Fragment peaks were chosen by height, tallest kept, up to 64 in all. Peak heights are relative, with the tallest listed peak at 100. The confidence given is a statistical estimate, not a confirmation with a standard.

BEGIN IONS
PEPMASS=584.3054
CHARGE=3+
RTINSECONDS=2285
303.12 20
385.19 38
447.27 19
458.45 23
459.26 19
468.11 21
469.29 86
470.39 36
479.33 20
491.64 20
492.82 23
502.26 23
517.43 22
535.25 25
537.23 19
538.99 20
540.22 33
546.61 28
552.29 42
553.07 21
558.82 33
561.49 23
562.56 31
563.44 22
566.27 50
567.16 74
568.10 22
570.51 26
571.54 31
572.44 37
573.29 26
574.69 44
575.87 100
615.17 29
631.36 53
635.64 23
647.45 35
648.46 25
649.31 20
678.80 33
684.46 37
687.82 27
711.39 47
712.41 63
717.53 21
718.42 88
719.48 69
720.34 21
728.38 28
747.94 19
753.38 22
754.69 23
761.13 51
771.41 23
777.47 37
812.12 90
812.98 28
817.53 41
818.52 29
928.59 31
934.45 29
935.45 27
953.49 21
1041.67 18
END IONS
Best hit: KNAAPDSSYVASLYHK (99%)
Modifications: none; Theoretical neutral mass: 1749.8686 Da; Error: +14.7 ppm; Share of listed intensity explained: 21%; Bond coverage: 8 of 15; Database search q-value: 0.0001
Assigned peaks: 447.27 = y3, 647.45 = y5, 718.42 = y6, 817.53 = y7, 635.64 = y11²⁺, 812.12 = y15²⁺, 385.19 = b4, 771.41 = b8, 934.45 = b9, 468.11 = b9²⁺, 517.43 = b10²⁺, 753.38 = b8-H2O

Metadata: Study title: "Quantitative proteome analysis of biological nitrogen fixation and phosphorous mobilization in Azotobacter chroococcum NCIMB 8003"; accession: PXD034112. Sample conditions: organism: Azotobacter chroococcum; strain: NCIMB 8003; material: cells. Proteins were proteolysed with trypsin. Spectra from Orbitrap Fusion, fragmentation method CID. Low-resolution MS/MS; allow 0.5 m/z on fragment masses.